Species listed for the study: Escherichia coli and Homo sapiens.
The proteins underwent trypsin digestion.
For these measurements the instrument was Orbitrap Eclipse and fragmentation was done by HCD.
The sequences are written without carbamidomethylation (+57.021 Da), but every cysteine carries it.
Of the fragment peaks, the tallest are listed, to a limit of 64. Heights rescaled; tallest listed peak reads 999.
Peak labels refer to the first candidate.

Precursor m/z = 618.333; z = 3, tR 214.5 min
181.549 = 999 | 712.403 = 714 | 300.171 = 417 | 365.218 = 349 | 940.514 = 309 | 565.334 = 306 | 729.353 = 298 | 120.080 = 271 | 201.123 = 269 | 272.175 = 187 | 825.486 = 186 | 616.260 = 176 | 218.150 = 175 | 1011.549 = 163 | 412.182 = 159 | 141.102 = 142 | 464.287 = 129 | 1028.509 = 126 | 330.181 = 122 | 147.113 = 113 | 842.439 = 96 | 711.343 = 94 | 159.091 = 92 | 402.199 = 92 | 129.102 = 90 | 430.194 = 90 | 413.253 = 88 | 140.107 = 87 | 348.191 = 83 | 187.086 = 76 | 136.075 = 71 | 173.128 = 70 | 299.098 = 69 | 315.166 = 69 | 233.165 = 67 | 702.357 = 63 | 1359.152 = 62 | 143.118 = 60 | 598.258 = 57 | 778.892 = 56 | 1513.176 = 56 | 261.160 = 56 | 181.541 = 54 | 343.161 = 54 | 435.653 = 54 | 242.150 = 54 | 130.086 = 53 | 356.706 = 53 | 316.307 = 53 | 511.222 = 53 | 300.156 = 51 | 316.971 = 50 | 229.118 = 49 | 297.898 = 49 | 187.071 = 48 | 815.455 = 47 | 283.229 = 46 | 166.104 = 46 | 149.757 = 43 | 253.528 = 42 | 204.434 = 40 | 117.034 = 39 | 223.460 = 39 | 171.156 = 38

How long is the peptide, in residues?
It has 17 residues.

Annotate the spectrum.
147.11 (y1), 218.15 (y2), 365.22 (y3), 464.29 (y4), 565.33 (y5), 712.40 (y6), 356.71 (y6++), 825.49 (y7), 940.51 (y8), 1011.55 (y9), 300.17 (b2), 413.25 (b3), 729.35 (b7), 842.44 (b8), 1028.51 (b10), 129.10 (y1-H2O), 130.09 (y1-NH3), 201.12 (y2-NH3), 348.19 (y3-NH3), 711.34 (b7-H2O), 272.18 (a2), 187.07 (internal AD), 229.12 (internal DI), 233.17 (internal IF-CO), 242.15 (internal GLA), 261.16 (internal IF), 300.16 (internal LAD), 343.16 (internal N[Deamidated]GGL), 120.08 (immonium F), 159.09 (immonium W)

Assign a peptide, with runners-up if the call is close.
- LWISN[Deamidated]GGLADIFTVFAK (fairly confident, 95%)